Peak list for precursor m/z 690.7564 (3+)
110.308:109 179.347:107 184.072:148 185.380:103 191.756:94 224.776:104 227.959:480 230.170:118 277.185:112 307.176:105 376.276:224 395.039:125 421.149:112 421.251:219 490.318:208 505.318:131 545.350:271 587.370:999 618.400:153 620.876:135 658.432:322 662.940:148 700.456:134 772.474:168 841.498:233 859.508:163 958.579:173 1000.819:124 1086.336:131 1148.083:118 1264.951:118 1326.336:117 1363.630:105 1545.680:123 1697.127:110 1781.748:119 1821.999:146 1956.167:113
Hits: {"[TMT6plex]-TTLINSVLADLLPNK[TMT6plex]": "99%"}
Modifications: a TMT 6/10/11-plex tag on the N-terminus and a TMT 6/10/11-plex tag on K15
Chemical formula: C88[13C]8H166N20[15N]2O27
Backbone bonds with an ion: 9 of 14
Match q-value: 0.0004
Source protein: Origin recognition complex subunit 4 (Orc4, Q9W102)
Observed mass: 2069.247 Da
Residues the ladder does not order: T1-L3, L8-L11
Peak identities: [(376.276, "y1"), (490.318, "y2"), (587.370, "y3"), (700.456, "y4"), (545.350, "b3"), (658.432, "b4"), (772.474, "b5"), (859.508, "b6"), (958.579, "b7"), (841.498, "b6-H2O"), (230.170, "tag ion")]

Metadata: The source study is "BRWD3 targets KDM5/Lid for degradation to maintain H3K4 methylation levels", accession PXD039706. Organism: Drosophila melanogaster. Sample details: material: embryos; time: 18-24 h after egg laying; extract: anti-HA immunoprecipitation; mixed conditions: BRWD3-HA IP and Oregon-R control IP, 3 replicates each. Proteolysis: trypsin. These are HCD spectra acquired on Orbitrap Fusion.